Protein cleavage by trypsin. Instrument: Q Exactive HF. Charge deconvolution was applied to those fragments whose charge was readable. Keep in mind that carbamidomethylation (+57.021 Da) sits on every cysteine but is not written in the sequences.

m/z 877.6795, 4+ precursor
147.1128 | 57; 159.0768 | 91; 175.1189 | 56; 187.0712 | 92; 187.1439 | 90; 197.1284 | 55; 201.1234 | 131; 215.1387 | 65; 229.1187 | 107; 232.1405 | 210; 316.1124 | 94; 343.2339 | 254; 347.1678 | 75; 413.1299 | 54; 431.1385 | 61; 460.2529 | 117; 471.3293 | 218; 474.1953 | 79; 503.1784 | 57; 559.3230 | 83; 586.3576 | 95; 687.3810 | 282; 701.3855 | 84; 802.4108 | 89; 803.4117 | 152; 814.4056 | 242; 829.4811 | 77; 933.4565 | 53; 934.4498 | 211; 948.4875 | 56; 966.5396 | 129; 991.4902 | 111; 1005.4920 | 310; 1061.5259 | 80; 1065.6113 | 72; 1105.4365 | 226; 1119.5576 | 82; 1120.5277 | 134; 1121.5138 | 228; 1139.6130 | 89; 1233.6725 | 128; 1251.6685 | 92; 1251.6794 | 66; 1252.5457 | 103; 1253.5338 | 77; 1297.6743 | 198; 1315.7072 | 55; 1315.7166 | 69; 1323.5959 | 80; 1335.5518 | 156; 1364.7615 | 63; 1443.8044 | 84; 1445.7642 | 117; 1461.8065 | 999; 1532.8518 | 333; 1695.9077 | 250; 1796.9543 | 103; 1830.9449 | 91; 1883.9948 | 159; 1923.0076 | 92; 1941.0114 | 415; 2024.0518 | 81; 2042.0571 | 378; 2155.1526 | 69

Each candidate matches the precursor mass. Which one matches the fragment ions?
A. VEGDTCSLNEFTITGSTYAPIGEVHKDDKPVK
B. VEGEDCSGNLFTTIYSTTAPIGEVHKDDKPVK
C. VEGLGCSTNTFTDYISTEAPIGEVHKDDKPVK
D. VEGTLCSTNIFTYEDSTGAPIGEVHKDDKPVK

VEGDTCSLNEFTITGSTYAPIGEVHKDDKPVK, labeled A. Tally of matched b and y ions: 20 for A, 13 for B, 13 for C and 13 for D.

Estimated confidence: high
Fragment assignments: {"y1": 147.11, "internal TG": 159.08, "internal EG": 187.07, "internal TI-CO": 187.14, "internal PV": 197.13, "a2": 201.12, "internal TI": 215.14, "b2": 229.12, "y3": 343.23, "y4": 471.33, "y5": 586.36, "y6": 701.39, "y7": 829.48, "y8": 966.54, "y9": 1065.61, "b10": 1105.44, "y11-H2O": 1233.67, "y11": 1251.67, "b12-H2O": 1335.55, "y12": 1364.76, "y13-H2O": 1443.80, "y13": 1461.81, "y14": 1532.85, "y15": 1695.91, "y16": 1796.95, "y17": 1883.99, "y18-H2O": 1923.01, "y18": 1941.01, "y19-H2O": 2024.05, "y19": 2042.06, "y20": 2155.15}